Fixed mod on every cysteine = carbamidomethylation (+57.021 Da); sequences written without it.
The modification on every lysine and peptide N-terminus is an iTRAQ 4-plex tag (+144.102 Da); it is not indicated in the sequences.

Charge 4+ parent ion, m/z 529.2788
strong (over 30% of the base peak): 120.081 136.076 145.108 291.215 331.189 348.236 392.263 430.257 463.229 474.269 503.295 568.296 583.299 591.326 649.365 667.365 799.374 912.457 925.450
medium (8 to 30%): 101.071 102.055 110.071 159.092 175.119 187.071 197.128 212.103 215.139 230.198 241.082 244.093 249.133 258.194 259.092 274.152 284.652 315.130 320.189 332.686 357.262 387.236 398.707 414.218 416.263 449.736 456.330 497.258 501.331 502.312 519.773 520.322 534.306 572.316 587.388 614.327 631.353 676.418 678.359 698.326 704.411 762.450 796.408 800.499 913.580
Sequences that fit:
  HSQAVEELADQLEQTK - 99%
PTMs: only the fixed ones | Elemental formula: C84[13C]6H148N24[15N]2O32 | Calculated mass: 2113.0895 Da | Mass error: -1.6 ppm | Matched intensity: 50% | Backbone bonds with an ion: 11 of 15 | Species: Mus musculus | Precursor neutral mass: 2113.086 Da
Assignments:
  101.071 Imm-Q
  102.055 Imm-E
  110.071 Imm-H
  145.108 tag ion
  187.071 internal-AD
  241.082 internal-EE-H2O
  244.093 internal-DQ
  249.133 b3++
  259.092 internal-EE
  284.652 b4++
  291.215 y1
  315.130 internal-ADQ
  392.263 y2
  398.707 b6++
  463.229 b7++
  497.258 b3
  502.312 y3-H2O
  503.295 y3-NH3
  519.773 b8++
  520.322 y3
  568.296 b4
  631.353 y4-H2O
  649.365 y4
  667.365 b5
  762.450 y5
  796.408 b6
  912.457 b15++
  925.450 b7

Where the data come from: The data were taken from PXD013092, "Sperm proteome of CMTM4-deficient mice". Sample from Mus musculus. Sample details: material: sperm; itraq mix: Cmtm4 knockout and wild type. Digestion of the proteins employed trypsin. The spectra were recorded on Q Exactive.